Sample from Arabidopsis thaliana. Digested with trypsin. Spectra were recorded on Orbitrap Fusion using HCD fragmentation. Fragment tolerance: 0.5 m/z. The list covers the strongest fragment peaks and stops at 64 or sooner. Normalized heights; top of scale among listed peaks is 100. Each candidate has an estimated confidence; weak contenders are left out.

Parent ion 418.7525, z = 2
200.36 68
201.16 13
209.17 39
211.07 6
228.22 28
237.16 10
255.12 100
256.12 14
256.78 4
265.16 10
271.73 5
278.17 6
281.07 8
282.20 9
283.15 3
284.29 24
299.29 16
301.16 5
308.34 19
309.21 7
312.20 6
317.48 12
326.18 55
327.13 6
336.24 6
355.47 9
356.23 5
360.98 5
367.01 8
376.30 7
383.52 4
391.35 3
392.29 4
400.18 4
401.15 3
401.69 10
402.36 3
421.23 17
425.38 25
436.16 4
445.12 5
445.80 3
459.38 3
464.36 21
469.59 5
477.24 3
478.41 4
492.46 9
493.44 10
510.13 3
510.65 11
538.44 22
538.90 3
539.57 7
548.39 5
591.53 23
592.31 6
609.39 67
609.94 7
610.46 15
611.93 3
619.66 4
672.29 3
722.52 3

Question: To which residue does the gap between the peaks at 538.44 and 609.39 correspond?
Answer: The observed gap, 70.95, agrees with the residue mass of alanine (A), 71.04.

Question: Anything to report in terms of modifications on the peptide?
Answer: No, none to report.

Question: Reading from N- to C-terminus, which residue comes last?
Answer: Valine (V).

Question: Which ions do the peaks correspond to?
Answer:
mz,ion
255.12,y2
326.18,y3
425.38,y4
538.44,y5
609.39,y6
722.52,y7
228.22,b2
299.29,b3
237.16,y2-H2O
308.34,y3-H2O
282.20,b3-NH3
493.44,b5-H2O
200.36,a2

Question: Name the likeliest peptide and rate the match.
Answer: NIAIVAHV
Probability correct: 99%

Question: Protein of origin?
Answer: Putative elongation factor TypA-like SVR3, chloroplastic (SVR3, F4K410), residues 84 to 91; the same sequence is also encoded elsewhere (other genes: 2).

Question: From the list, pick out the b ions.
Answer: b2 and b3.

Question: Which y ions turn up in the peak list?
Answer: y2, y3, y4, y5, y6 and y7.

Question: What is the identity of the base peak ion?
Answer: m/z 255.12, ion y2, the last 2 residues (HV), charge 1+.